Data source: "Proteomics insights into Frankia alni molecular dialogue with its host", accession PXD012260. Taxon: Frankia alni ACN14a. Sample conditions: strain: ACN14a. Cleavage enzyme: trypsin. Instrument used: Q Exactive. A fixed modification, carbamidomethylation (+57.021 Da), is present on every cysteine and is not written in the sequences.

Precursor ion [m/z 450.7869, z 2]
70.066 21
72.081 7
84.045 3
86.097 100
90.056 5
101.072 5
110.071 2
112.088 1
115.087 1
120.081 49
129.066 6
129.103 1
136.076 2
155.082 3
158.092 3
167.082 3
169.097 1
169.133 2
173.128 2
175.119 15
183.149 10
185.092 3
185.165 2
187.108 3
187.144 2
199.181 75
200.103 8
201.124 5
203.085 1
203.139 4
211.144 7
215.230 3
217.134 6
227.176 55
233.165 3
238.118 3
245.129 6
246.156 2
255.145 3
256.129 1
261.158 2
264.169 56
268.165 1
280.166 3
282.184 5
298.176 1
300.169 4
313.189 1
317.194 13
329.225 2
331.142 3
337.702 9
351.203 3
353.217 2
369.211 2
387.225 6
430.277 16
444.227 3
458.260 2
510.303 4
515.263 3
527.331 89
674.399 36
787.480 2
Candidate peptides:
1) LLFPIAAR: very high, 99%
Mods: none
Calculated monoisotopic mass: 899.5593 Da
Precursor error: -0.0 ppm
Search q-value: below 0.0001
From protein: AB hydrolase-1 domain-containing protein (FRAAL2568, Q0RMN2)
Position in protein: 150-157
Matched peaks:
175.12  y1
246.16  y2
317.19  y3
430.28  y4
527.33  y5
264.17  y5++
674.40  y6
337.70  y6++
787.48  y7
227.18  b2
158.09  y1-NH3
300.17  y3-NH3
510.30  y5-NH3
199.18  a2
183.15  int PI-CO
211.14  int PI
217.13  int FP-CO
233.17  int LF-CO
245.13  int FP
261.16  int LF
282.18  int PIA
353.22  int PIAA
70.07  imm P
86.10  imm L/I
112.09  imm R-NH3
120.08  imm F